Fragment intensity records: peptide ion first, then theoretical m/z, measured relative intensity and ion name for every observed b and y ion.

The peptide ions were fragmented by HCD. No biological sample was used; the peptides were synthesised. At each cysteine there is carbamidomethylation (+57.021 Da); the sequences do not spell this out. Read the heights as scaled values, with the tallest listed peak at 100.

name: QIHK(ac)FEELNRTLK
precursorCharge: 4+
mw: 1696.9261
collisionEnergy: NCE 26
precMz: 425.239
mz_values: [873.515,744.473,728.899,660.370,631.389,575.317,523.963,517.947,517.346,501.783,486.268,440.582,437.261,379.209,372.740,361.245,316.198,260.197,147.113]
intensity_values: [11,14,4,50,28,60,27,13,5,100,55,25,83,43,60,3,16,5,50]
assignment: ["y7","y6","y11++","y10++","y5","y9++","y12+++","b12+++","y4","y8++","y11+++","y10+++","y7++","b3","y6++","y3","y5++","y2","y1"]

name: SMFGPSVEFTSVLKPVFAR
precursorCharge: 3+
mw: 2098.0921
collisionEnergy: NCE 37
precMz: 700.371
mz_values: [1579.884,1492.852,1393.784,1264.741,1117.673,1016.625,941.017,929.593,867.483,838.972,830.525,790.446,746.930,717.441,697.396,632.874,589.346,559.340,508.816,492.293,423.170,393.224,366.148,359.224,295.176,246.156,219.080,175.119]
intensity_values: [5,5,32,35,45,47,2,20,9,8,52,13,11,38,18,15,100,9,5,4,2,5,4,2,13,3,48,12]
assignment: ["y14","y13","y12","y11","y10","y9","y17++","y8","y16++","y15++","y7","y14++","y13++","y6","y12++","y11++","y5","y10++","y9++","y4","b4","y3","b3","y6++","y5++","y2","b2","y1"]

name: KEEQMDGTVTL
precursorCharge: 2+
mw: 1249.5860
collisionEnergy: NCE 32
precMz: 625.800
mz_values: [1119.499,1018.451,919.383,818.335,761.313,646.286,560.253,515.246,460.195,387.187,258.145,233.150,132.102]
intensity_values: [8,45,55,9,19,11,18,5,5,5,3,100,24]
assignment: ["b10","b9","b8","b7","b6","b5","b10++","b4","b8++","b3","b2","y2","y1"]

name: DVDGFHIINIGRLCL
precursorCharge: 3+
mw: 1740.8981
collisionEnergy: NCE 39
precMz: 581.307
mz_values: [1208.693,1071.634,1011.489,958.550,897.446,845.466,784.362,764.409,731.423,706.895,671.278,669.352,618.339,604.850,561.318,405.217,330.130,292.133,215.103,132.102]
intensity_values: [7,48,3,100,3,72,6,9,22,3,12,3,57,14,4,3,3,12,25,7]
assignment: ["y10","y9","b9","y8","b8","y7","b7","y13++","y6","y12++","b6","b12++","y5","y10++","y4","y3","b3","y2","b2","y1"]

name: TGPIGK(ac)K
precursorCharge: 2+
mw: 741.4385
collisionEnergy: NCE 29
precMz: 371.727
mz_values: [641.398,584.377,487.324,374.240,321.203,317.218,292.692,256.129,244.166,159.076,147.113]
intensity_values: [9,22,46,64,8,10,100,3,1,14,1]
assignment: ["y6","y5","y4","y3","y6++","y2","y5++","b3","y4++","b2","y1"]

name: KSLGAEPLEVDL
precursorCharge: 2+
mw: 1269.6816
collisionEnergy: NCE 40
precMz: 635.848
mz_values: [1139.594,1024.567,925.499,796.456,685.377,683.372,586.320,457.277,386.240,346.197,342.190,329.218,293.663,247.129,216.134,132.102]
intensity_values: [3,3,46,39,3,16,100,19,4,4,9,4,3,86,4,53]
assignment: ["b11","b10","b9","b8","y6","b7","b6","b5","b4","y3","b7++","b3","b6++","y2","b2","y1"]

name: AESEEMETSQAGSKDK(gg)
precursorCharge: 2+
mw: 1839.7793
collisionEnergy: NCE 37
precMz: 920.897
mz_values: [1295.590,1164.549,1035.506,934.459,719.368,648.331,591.310,546.204,504.278,417.162,376.183,288.119,261.156,201.087]
intensity_values: [25,38,65,57,83,100,49,16,71,18,57,29,37,80]
assignment: ["y11","y10","y9","y8","y6","y5","y4","b5","y3","b4","y2","b3","y1","b2"]

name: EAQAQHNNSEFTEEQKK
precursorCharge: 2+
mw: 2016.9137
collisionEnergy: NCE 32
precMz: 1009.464
mz_values: [1743.720,1615.662,1490.687,1486.619,1357.577,1353.628,1256.529,1239.585,1125.542,1109.461,944.943,909.468,845.395,779.343,762.399,745.847,665.300,532.309,403.266,400.183,329.146,275.208,147.113]
intensity_values: [31,38,100,25,31,100,50,56,38,38,56,81,50,38,38,62,44,50,38,44,62,69,19]
assignment: ["b15","b14","y12","b13","b12","y11","b11","y10","y9","b10","y16++","y7","y14++","b7","y6","y12++","b6","y4","y3","b4","b3","y2","y1"]